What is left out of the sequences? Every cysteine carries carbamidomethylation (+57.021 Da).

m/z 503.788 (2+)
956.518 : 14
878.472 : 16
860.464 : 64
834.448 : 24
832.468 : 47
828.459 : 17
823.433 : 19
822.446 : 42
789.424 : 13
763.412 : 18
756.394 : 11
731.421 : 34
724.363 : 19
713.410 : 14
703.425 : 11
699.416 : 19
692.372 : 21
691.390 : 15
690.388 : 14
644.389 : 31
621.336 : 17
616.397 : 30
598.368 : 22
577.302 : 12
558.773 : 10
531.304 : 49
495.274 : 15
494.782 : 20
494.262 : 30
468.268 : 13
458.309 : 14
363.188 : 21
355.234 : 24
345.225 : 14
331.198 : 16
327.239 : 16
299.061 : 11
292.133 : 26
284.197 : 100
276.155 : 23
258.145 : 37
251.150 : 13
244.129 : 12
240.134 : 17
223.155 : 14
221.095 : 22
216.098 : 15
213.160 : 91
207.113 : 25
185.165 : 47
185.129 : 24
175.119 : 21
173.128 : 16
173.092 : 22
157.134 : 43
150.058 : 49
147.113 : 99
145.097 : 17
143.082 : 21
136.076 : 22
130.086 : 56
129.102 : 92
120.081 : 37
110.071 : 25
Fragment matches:
y_1 147.11
y_2 276.16
y_3 363.19
b_4 531.30
b_5 644.39
b_6 731.42
b_7 860.46
y_1-H2O 129.10
y_1-NH3 130.09
y_2-H2O 258.15
b_6-H2O 713.41
a_5 616.40
a_6 703.43
a_7 832.47
parent-H2O 2+ 494.78
parent-NH3 2+ 495.27
immonium F 120.08
Peptide candidates:
  RLFNISEK	95%
Calculated monoisotopic mass: 1005.5607 Da | Share of listed intensity explained: 38% | Bonds covered: 4 of 7 | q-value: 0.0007 | From protein: phosphatidylserine decarboxylase (psd1, A0AA86AK61) | Residues: 68-75 | Protein's organism: Sulfurospirillum multivorans | Precursor neutral mass: 1005.561 Da

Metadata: Species listed for the study: Sulfurospirillum multivorans and Sulfurospirillum cavolei NBRC 109482. Experimental condition: material: cells; extract: crude extract, short SDS gel cleanup. The proteins had been digested by trypsin. Spectra from Orbitrap Fusion, fragmentation method HCD.